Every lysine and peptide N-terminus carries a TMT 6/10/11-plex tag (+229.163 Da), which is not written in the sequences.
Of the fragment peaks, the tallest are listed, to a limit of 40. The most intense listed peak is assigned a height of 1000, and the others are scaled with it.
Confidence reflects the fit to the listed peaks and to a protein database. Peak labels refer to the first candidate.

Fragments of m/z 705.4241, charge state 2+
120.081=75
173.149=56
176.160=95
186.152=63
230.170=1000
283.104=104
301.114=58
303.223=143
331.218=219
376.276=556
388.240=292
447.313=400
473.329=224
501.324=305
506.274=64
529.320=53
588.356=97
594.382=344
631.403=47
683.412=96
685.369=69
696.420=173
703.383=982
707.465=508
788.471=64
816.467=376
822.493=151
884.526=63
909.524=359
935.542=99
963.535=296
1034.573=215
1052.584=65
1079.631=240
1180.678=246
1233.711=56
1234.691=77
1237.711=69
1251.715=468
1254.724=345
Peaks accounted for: immonium F (120.081), whole tag (230.170), a1 (303.223), b1 (331.218), y1 (376.276), b2 (388.240), y2 (447.313), a3 (473.329), b3 (501.324), b4 (588.356), y3 (594.382), b5-H2O (685.369), p-H2O++ (696.420), b5 (703.383), y4 (707.465), a6 (788.471), b6 (816.467), y5 (822.493), y6 (909.524), a7 (935.542), b7 (963.535), b8 (1034.573), y8 (1079.631)
Suggested sequence: TGISDLFAK
Reliability: 99%
PTMs: only the fixed ones
Chemical formula: C59[13C]8H110N12[15N]2O18
Calculated mass: 1408.8332 Da
Error: +0.3 ppm
Cleavages seen: 8 of 8
Precursor neutral mass: 1408.834 Da

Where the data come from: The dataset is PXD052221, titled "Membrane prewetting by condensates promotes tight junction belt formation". Species sampled: Canis lupus familiaris. Protease used: trypsin. Acquisition instrument: Orbitrap Fusion Lumos.